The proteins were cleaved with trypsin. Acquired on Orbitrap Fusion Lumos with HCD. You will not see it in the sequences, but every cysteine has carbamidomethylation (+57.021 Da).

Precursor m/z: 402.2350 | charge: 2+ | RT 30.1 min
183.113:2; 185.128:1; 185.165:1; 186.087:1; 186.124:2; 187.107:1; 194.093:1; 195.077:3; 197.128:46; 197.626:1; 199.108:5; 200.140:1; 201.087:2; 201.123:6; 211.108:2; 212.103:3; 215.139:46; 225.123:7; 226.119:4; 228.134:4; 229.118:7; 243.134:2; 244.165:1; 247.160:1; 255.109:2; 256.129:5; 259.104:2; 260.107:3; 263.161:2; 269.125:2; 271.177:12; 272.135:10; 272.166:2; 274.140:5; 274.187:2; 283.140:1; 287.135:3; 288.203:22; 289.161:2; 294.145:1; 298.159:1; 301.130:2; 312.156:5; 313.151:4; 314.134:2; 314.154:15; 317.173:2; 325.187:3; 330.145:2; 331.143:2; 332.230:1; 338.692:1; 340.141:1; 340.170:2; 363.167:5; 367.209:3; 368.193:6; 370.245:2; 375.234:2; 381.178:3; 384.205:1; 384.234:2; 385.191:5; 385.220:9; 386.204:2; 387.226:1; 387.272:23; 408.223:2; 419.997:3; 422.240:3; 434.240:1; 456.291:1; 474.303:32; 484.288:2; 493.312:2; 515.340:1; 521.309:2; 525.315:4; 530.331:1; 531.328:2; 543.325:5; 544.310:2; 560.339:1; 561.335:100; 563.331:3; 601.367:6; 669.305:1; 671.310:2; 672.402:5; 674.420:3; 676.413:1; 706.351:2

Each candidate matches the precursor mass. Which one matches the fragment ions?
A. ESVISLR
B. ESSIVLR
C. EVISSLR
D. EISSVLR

(D)
b and y ions matched to peaks: 3 for A, 3 for B, 4 for C and 6 for D.

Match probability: 0.98
Ion assignments: [(183.113, "internal IS-18"), (187.107, "internal SV"), (201.123, "internal IS"), (215.139, "a2"), (225.123, "b2-18"), (243.134, "b2"), (256.129, "internal SSV-18"), (271.177, "y2-17"), (272.166, "y5-18^2+"), (274.140, "internal SSV"), (288.203, "y2"), (312.156, "b3-18"), (370.245, "y3-17"), (387.226, "internal ISSV"), (387.272, "y3"), (456.291, "y4-18"), (474.303, "y4"), (543.325, "y5-18"), (544.310, "y5-17"), (561.335, "y5"), (674.420, "y6")]